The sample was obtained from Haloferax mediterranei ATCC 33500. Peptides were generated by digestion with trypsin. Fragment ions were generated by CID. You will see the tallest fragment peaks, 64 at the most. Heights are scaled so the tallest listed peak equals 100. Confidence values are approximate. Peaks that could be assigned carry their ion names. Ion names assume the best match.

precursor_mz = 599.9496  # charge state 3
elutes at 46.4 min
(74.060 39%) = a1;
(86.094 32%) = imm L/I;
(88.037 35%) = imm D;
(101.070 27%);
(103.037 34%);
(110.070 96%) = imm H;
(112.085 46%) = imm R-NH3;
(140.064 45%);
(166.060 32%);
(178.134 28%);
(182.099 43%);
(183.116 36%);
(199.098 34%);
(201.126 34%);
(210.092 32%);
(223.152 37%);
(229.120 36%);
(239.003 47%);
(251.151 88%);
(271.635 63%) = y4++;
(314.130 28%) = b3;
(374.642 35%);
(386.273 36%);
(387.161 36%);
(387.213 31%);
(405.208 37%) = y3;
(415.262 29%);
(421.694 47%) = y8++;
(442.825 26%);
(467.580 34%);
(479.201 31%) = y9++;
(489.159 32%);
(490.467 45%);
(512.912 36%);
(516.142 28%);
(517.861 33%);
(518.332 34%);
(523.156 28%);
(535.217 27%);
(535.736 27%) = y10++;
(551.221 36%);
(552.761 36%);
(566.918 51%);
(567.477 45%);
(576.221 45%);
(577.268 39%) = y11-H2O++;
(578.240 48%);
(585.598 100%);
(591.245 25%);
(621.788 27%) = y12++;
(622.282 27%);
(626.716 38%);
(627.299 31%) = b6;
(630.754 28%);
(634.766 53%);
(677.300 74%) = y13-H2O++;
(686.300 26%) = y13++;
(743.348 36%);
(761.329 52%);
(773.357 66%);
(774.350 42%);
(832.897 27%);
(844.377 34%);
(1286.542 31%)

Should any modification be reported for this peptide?
No.

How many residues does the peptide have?
17 residues in total.

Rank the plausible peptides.
TPDLEATIDAGDGHTER
Estimated confidence: 0.99